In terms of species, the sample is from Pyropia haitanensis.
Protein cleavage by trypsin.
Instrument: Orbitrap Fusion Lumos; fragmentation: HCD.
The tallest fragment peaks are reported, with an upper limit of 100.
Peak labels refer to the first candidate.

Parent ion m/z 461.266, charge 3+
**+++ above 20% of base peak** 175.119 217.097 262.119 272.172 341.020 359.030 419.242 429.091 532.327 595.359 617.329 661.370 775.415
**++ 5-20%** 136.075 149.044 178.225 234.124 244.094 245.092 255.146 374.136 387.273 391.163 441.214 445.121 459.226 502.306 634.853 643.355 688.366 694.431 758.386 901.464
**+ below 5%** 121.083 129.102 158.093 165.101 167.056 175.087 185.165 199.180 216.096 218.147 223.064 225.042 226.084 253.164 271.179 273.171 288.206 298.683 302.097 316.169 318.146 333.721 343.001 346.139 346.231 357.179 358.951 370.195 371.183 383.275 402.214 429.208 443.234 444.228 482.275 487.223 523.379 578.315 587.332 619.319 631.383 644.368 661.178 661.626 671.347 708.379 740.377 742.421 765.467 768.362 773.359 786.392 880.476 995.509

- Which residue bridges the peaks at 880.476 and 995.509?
  With a residue mass of 115.027, aspartate (D) matches the gap of 115.033.

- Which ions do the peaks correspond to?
  175.119 is y1 +R, 288.206 is y2 +L, 387.273 is y3 +V, 502.306 is y4 +D, 617.329 is y5 +D, 688.366 is y6 +A, 578.315 is y10^2, 634.853 is y11^2 +L, 383.275 is b3 +LLR, 595.359 is b5 +PD, 694.431 is b6 +V, 765.467 is b7 +A, 880.476 is b8 +D, 995.509 is b9 +D, 158.093 is y1-NH3, 271.179 is y2-NH3, 671.347 is y6-NH3, 199.180 is a2

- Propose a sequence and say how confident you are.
  LLRPDVADDVLR
Posterior probability: 0.99
Other contenders: none close

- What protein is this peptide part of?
  Uncharacterized protein (I4F81_001592, A0ACC3BN27, Pyropia yezoensis), residues 82 to 93.